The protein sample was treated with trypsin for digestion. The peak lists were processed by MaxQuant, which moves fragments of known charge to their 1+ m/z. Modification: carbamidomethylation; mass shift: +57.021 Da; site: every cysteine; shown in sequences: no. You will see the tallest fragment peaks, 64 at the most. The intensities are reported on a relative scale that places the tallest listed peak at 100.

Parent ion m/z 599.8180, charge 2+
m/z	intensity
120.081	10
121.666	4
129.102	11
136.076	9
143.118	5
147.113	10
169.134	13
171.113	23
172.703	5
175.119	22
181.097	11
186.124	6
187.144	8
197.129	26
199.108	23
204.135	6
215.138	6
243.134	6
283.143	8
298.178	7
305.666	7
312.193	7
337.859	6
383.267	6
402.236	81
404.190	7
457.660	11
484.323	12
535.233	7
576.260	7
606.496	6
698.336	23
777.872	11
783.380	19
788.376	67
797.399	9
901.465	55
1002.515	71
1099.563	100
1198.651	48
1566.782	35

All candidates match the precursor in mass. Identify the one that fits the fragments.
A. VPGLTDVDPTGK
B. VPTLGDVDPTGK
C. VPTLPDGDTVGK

The answer is VPTLGDVDPTGK, option B.

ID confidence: secure
Labelled peaks: y1-H2O = 129.102, internal LG-CO = 143.118, y1 = 147.113, a2 = 169.134, internal LG = 171.113, internal PT-H2O = 181.097, y2-H2O = 186.124, internal TL-CO = 187.144, b2 = 197.129, internal PT = 199.108, y2 = 204.135, internal TL = 215.138, b3 = 298.178, internal PTL = 312.193, y4 = 402.236, y8 = 788.376, b8 = 797.399, y9 = 901.465, y10 = 1002.515, y11 = 1099.563